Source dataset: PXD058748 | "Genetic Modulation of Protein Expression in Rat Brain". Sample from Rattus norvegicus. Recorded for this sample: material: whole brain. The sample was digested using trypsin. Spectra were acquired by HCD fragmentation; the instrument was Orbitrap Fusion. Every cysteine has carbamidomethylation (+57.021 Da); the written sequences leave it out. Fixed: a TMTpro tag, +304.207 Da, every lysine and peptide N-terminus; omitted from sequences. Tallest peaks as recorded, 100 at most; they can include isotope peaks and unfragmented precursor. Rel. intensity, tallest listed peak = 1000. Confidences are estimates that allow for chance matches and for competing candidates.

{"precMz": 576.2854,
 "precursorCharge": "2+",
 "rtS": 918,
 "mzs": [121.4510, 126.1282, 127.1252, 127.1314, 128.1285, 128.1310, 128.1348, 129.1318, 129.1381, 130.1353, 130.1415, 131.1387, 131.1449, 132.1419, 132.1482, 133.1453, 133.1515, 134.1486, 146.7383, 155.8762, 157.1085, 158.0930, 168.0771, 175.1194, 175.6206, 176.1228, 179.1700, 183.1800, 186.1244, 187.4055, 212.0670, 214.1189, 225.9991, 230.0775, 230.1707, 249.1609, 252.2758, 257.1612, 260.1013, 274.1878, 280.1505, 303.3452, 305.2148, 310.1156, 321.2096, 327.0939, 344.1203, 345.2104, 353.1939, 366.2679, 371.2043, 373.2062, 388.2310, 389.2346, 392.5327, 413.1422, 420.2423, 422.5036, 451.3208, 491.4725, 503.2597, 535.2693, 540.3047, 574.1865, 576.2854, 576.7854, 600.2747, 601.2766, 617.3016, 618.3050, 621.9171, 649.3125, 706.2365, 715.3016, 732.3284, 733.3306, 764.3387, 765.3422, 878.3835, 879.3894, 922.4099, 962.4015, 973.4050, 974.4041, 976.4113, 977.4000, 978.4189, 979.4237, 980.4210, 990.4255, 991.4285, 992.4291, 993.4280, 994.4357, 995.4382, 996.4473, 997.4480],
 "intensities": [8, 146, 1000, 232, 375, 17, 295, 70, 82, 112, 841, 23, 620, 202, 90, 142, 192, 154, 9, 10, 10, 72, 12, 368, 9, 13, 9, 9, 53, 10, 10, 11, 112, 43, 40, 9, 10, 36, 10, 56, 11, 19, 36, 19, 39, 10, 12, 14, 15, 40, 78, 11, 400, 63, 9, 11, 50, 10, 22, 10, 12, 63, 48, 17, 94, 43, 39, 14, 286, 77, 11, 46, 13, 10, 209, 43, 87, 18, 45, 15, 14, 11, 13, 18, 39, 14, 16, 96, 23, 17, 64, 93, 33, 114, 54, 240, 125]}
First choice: DDNDNVR 0.99
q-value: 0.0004; Observed mass: 1150.556 Da; Stretches of unproven order: none
Peak assignments:
  127.1252 tag reporter
  130.1415 tag reporter
  131.1449 tag reporter
  388.2310 y3
  128.1285 tag reporter
  175.1194 y1
  128.1348 tag reporter
  617.3016 y5
  127.1314 tag reporter
  732.3284 y6
  132.1419 tag reporter
  133.1515 tag reporter
  134.1486 tag reporter
  126.1282 tag reporter
  133.1453 tag reporter
  130.1353 tag reporter
  576.2854 precursor++
  132.1482 tag reporter
  764.3387 b4
  129.1381 tag reporter
  371.2043 y3-NH3
  618.3050 y5 13C
  158.0930 y1-NH3
  129.1318 tag reporter
  389.2346 y3 13C
  535.2693 b2
  274.1878 y2
  186.1244 internal NV-CO
  420.2423 b1
  649.3125 b3
  878.3835 b5
  230.0775 internal DN
  576.7854 precursor++ 13C
  733.3306 y6 13C
  600.2747 y5-NH3
  257.1612 y2-NH3
  305.2148 tag ion
  131.1387 tag reporter
  765.3422 b4 13C
  128.1310 tag reporter
  879.3894 b5 13C
  601.2766 y5-NH3 13C
  176.1228 y1 13C
  344.1203 internal NDN
  503.2597 y4
  214.1189 internal NV
  157.1085 y1-H2O
  715.3016 y6-NH3